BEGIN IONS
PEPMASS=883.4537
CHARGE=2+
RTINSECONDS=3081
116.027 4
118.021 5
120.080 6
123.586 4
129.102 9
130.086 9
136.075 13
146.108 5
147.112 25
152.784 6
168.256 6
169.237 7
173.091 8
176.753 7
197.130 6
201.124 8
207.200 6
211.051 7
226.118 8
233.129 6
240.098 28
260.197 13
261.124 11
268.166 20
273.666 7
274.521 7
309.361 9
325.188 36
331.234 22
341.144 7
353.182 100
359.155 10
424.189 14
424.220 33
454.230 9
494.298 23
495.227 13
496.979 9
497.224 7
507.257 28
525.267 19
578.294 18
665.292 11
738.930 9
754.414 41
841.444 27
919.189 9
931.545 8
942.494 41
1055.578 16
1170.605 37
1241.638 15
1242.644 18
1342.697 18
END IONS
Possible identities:
- [Glu->pyro-Glu]-EQIATADITSPYYALK	moderate, 75%
- something unlisted	very weak, 25%
Assignments: 353.182 -> b3+, 942.494 -> y8+, 754.414 -> y6+, 1170.605 -> y10+, 325.188 -> a3+, 424.220 -> b4+, 507.257 -> b5-H2O+, 240.098 -> b2+, 841.444 -> y7+, 147.112 -> y1+, 494.298 -> y4+, 331.234 -> y3+, 525.267 -> b5+, 578.294 -> b6-H2O+, 1242.644 -> y11+ isotope, 1342.697 -> y12+, 1055.578 -> y9+, 1241.638 -> y11+, 424.189 -> int(PYY), 495.227 -> int(PYYA), 260.197 -> y2+, 136.075 -> imm(Y), 261.124 -> int(PY), 359.155 -> int(ATAD), 129.102 -> y1-H2O+, 130.086 -> y1-NH3+, 173.091 -> int(AT), 233.129 -> int(PY-CO)

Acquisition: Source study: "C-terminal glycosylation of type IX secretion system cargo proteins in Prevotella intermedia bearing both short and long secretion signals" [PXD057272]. Organism: Prevotella intermedia ATCC 25611 = DSM 20706. The sample: strain: ATCC 25611; medium: brain-heart infusion and tryptic soy broth with hemin, vitamin K and cysteine; time: 24 h growth. Digested with trypsin. The spectra were recorded on Orbitrap Fusion Lumos.